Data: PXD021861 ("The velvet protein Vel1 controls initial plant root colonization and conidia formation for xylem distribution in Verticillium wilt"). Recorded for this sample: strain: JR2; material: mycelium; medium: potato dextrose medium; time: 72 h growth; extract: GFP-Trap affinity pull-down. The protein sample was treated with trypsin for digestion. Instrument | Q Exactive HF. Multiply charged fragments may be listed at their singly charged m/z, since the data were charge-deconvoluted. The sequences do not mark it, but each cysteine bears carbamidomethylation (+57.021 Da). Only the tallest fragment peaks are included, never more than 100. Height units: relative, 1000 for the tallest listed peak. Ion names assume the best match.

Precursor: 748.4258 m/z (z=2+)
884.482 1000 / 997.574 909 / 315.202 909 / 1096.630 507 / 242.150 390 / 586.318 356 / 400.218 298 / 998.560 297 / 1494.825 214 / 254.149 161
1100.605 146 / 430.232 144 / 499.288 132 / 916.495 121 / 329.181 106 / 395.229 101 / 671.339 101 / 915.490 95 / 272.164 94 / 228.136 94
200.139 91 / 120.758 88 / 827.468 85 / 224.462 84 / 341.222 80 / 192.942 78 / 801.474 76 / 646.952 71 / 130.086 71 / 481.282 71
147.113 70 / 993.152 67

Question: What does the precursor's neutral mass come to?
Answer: Neutral mass: 1494.837 Da; formula: (m/z − 1.00728) × 2.

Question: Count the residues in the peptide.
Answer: The peptide is 15 residues long.

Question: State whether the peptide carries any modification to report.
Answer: No.

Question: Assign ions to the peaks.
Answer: 147.113: y1 | 315.202: y3 | 430.232: y4 | 586.318: y6 | 827.468: y8 | 884.482: y9 | 997.574: y10 | 1096.630: y11 | 272.164: b3 | 400.218: b4 | 499.288: b5 | 130.086: y1-NH3 | 200.139: y2-H2O | 254.149: b3-H2O | 481.282: b5-H2O | 228.136: QV internal | 242.150: IQ internal | 329.181: SIQ internal

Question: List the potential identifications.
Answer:
1. ASIQVLGLQGVDPAK | firm, 99%

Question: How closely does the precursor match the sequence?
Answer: A theoretical m/z of 748.4276 puts the error at -2.4 ppm.

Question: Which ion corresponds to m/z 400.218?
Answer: The ion at m/z 400.218 is b4, corresponding to the first 4 residues (ASIQ), charge 1+.